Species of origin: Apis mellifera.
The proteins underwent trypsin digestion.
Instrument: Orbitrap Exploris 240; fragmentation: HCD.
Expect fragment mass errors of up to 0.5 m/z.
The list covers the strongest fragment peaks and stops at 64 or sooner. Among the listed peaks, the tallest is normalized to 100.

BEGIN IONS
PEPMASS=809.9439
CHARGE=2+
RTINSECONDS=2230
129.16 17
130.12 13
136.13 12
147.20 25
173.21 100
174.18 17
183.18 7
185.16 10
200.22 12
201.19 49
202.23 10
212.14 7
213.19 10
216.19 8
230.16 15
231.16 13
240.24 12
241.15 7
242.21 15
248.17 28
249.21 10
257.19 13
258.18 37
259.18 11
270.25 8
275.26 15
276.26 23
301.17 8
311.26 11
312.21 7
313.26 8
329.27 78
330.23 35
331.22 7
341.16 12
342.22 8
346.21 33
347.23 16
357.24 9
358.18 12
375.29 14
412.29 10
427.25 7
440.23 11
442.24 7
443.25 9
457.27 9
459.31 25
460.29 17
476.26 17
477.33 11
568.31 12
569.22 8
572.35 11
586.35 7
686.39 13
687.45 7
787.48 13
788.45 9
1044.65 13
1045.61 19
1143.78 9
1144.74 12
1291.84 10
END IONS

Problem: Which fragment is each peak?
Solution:
mz,ion
173.21,a2
329.27,b3
201.19,b2
258.18,y2-NH3
346.21,y3
459.31,y4
147.20,y1
129.16,y1-H2O
476.26,b4
275.26,y2
257.19,y2-H2O
1044.65,y9
787.48,y7
686.39,b6-H2O or y6
572.35,y5 or y10²⁺
311.26,b3-H2O
1143.78,y10
301.17,a3
442.24,y4-NH3
183.18,b2-H2O

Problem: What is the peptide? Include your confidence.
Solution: SIQFVEQTNLLAQK
Assignment confidence: 0.99
Also possible: -

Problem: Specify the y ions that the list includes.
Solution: y1, y2, y3, y4, y7, y9 and y10.

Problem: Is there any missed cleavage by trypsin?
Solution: There are none.

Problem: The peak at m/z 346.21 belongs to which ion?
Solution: Peak m/z 346.21 -> y3: the last 3 residues (AQK), charge 1+.

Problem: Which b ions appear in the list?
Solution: b2, b3 and b4.